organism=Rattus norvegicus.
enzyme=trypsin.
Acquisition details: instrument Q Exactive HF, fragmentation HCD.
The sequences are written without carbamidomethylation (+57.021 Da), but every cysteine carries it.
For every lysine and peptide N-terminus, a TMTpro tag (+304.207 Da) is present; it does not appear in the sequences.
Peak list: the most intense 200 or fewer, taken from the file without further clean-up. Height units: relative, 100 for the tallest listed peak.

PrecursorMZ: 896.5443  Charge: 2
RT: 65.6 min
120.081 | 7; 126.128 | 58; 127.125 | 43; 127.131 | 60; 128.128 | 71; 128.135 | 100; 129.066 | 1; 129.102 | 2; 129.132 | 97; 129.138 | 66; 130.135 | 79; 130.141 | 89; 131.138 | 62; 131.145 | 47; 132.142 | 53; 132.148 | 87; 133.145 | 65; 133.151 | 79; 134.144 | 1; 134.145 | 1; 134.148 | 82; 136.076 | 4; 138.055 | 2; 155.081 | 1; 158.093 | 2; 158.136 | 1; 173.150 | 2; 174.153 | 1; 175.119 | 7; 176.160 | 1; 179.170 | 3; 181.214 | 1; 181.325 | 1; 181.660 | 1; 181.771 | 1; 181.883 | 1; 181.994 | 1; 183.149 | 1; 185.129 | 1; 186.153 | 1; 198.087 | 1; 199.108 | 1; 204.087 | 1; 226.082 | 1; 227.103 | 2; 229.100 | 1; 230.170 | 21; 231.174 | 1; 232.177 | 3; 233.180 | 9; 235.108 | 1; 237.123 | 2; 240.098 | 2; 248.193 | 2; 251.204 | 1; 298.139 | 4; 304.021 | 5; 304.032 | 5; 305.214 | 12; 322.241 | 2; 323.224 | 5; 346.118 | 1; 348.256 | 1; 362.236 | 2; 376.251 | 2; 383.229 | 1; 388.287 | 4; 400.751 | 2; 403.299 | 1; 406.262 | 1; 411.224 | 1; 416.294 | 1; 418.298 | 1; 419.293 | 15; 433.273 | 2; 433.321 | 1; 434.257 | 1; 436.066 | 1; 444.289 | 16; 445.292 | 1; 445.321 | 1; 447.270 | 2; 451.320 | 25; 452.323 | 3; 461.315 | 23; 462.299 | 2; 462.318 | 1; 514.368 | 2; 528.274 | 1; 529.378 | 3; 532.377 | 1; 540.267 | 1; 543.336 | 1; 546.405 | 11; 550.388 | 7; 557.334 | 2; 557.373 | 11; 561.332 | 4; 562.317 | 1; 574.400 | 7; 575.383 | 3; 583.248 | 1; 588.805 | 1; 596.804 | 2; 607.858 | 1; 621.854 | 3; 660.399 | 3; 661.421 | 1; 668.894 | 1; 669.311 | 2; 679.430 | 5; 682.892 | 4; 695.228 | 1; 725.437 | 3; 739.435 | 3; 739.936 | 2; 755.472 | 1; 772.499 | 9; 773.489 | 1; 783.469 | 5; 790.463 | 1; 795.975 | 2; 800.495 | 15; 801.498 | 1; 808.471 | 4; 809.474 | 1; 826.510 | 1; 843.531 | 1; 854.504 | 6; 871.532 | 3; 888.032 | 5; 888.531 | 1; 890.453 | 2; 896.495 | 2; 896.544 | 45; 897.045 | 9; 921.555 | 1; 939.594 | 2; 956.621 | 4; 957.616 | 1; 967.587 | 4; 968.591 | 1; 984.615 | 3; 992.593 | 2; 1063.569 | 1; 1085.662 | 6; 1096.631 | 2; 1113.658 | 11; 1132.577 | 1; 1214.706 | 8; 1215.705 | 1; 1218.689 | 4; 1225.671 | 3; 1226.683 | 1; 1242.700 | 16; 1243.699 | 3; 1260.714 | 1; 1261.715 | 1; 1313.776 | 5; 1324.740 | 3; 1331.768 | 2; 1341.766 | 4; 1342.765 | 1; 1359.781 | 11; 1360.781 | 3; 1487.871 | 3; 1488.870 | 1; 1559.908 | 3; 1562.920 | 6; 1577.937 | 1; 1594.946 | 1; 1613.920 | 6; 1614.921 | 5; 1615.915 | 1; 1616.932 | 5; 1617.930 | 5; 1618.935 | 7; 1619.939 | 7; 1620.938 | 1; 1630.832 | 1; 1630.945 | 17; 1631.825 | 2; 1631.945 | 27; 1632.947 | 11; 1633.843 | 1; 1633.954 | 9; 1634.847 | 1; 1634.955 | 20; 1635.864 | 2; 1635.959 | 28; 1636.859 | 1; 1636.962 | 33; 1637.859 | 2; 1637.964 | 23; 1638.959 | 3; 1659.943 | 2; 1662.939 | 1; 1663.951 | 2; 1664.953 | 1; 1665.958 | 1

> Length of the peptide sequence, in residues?
Length: 10 residues.

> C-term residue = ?
Lysine [K].

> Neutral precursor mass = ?
1791.074 Da, which is the difference m/z − 1.00728 multiplied by 2.

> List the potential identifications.
1. RLPEAIEEVK (99%)

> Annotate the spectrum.
reporter ion = 126.128; reporter ion = 127.125; reporter ion = 127.131; reporter ion = 128.128; reporter ion = 128.135; reporter ion = 129.132; reporter ion = 129.138; reporter ion = 130.135; reporter ion = 130.141; reporter ion = 131.138; reporter ion = 131.145; reporter ion = 132.142; reporter ion = 132.148; reporter ion = 133.145; reporter ion = 133.151; reporter ion = 134.144; reporter ion = 134.145; reporter ion = 134.148; int(PEA) = 298.139; cleaved tag = 305.214; int(LPEA) = 411.224; a1 = 433.321; y1 = 451.320; y1+i = 452.323; b1 = 461.315; b1+i = 462.318; y2-18 = 532.377; int(PEAIE) = 540.267; a2 = 546.405; y2 = 550.388; b7^2 = 557.334; b2-17 = 557.373; b2 = 574.400; b8^2 = 621.854; y3-18 = 661.421; int(PEAIEE) = 669.311; y3 = 679.430; a4 = 772.499; b4-17 = 783.469; y4-18 = 790.463; b4 = 800.495; b4+i = 801.498; y4 = 808.471; y4+i = 809.474; a5 = 843.531; b5-17 = 854.504; b5 = 871.532; precursor-17^2 = 888.032; precursor-17^2+i = 888.531; precursor^2 = 896.544; precursor^2+i = 897.045; y5 = 921.555; a6 = 956.621; a6+i = 957.616; b6-17 = 967.587; b6-17+i = 968.591; b6 = 984.615; y6 = 992.593; a7 = 1085.662; b7-17 = 1096.631; b7 = 1113.658; a8 = 1214.706; a8+i = 1215.705; y8 = 1218.689; b8-17 = 1225.671; b8-17+i = 1226.683; b8 = 1242.700; b8+i = 1243.699; a9 = 1313.776; b9-17 = 1324.740; y9 = 1331.768; b9 = 1341.766; b9+i = 1342.765
Likely co-fragmented peptide: GAQVIENCAVTGIR/2 at m/z 896.49, with y1 = 175.119; b2 = 433.273; b3 = 561.332; b4 = 660.399; b5 = 773.489; y8 = 890.453; y10 = 1132.577